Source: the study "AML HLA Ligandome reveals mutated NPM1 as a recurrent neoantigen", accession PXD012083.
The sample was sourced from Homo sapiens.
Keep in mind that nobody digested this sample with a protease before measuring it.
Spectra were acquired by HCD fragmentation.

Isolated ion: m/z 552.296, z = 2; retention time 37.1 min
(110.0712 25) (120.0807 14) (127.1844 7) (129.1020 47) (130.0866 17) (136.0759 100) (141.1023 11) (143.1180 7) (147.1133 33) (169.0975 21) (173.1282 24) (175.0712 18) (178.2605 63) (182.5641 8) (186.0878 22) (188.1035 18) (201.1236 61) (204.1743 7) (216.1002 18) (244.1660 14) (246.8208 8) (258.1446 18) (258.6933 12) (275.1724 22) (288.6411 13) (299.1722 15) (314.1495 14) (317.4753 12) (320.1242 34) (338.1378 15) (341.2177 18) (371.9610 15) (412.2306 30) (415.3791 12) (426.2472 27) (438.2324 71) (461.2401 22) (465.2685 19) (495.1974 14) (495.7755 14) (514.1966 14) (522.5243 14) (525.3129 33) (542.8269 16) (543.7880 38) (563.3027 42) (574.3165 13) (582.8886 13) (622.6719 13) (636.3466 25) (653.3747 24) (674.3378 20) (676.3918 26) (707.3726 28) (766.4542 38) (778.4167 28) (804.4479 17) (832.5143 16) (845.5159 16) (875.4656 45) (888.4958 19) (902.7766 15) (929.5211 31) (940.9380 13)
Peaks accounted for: 147.11 is y1, 275.17 is y2, 412.23 is y3, 525.31 is y4, 653.37 is y5, 766.45 is y6, 929.52 is y7, 465.27 is y7^2, 175.07 is b2, 338.14 is b3, 129.10 is y1-18, 130.09 is y1-17, 258.14 is y2-17, 636.35 is y5-17, 320.12 is b3-18, 543.79 is parent-17^2, 110.07 is imm H, 136.08 is imm Y
Possible peptides:
- SSYLQIHQK | confident
Chemical formula: C49H78N14O15 | Theoretical neutral mass: 1102.5771 Da | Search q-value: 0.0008 | Protein's organism: Homo sapiens | Precursor neutral mass: 1102.577 Da | Residues the ladder does not order: none